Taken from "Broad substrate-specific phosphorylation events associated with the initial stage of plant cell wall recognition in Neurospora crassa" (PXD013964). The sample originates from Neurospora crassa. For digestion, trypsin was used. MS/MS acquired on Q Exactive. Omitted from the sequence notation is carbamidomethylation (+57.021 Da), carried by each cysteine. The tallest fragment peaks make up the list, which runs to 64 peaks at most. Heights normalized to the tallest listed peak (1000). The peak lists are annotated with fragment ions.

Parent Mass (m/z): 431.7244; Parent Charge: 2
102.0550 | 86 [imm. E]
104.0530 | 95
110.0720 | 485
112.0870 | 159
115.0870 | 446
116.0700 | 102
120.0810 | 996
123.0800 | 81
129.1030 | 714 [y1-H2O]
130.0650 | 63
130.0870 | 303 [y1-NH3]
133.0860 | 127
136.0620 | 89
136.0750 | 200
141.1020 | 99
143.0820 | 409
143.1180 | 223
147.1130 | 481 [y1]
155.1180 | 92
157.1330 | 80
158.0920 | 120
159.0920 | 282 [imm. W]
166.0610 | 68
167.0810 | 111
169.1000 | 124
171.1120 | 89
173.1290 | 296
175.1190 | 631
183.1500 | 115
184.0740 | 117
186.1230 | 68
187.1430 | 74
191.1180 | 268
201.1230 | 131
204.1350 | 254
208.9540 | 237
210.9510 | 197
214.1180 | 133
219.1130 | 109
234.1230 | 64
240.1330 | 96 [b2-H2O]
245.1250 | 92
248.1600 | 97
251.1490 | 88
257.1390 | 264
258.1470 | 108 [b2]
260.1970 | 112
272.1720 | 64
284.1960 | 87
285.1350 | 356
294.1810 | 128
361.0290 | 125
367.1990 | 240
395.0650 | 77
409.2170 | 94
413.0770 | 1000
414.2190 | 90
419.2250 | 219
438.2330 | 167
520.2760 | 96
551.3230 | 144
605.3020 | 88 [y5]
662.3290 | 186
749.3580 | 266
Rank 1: KESGWQK, probability 0.30; or something unlisted, probability 0.70
Neutral mass: 861.434 Da